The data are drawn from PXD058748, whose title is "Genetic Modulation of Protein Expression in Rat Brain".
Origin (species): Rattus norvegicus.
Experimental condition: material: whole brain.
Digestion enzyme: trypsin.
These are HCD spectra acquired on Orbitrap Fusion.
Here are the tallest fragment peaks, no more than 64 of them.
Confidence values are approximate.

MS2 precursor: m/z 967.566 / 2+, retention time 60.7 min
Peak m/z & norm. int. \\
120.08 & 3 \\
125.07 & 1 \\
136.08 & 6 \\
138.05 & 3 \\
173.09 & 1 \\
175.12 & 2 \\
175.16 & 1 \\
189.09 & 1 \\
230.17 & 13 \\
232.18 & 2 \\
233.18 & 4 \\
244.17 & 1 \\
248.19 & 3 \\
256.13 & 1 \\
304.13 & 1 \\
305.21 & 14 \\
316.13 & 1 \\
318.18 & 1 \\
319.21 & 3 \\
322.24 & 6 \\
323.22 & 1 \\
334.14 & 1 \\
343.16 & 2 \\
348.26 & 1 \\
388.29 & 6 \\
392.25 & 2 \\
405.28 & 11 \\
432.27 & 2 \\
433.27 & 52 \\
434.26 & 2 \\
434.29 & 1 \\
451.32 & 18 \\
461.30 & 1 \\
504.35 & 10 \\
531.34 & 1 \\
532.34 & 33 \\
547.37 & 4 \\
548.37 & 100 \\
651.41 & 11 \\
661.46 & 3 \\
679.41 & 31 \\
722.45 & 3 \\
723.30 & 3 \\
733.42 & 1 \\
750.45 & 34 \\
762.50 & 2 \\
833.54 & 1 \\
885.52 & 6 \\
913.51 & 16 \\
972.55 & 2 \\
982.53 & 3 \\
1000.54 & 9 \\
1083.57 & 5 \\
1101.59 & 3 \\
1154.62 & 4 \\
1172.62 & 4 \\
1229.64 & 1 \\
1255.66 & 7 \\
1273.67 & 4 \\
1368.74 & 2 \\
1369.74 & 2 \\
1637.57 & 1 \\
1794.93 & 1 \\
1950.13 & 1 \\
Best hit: [+304.2071]-QVFAYSTATIPK[+304.2071] (0.99)
PTMs: a TMTpro tag on the N-terminus and a TMTpro tag on K12; Molecular formula: C78[13C]14H146N16[15N]4O24; Theoretical neutral mass: 1933.1170 Da; Neutral mass: 1933.117 Da
Peak labels:
* 548.37 = y2
* 433.27 = b1
* 750.45 = b4
* 532.34 = b2
* 679.41 = b3
* 451.32 = y1
* 913.51 = b5
* 305.21 = intact tag
* 651.41 = a3
* 405.28 = a1
* 504.35 = a2
* 1000.54 = b6
* 1255.66 = b9-H2O
* 136.08 = Imm-Y
* 885.52 = a5
* 1083.57 = b7-H2O
* 1154.62 = b8-H2O
* 1273.67 = b9
* 1172.62 = b8
* 661.46 = y3
* 1101.59 = b7
* 120.08 = Imm-F
* 722.45 = a4
* 982.53 = b6-H2O
* 762.50 = y4
* 972.55 = a6
* 1369.74 = b10-H2O M+1
* 1368.74 = b10-H2O
* 173.09 = int. TA
* 434.29 = y1-NH3
* 318.18 = int. VFA
* 833.54 = y5
* 733.42 = b4-NH3
* 189.09 = int. ST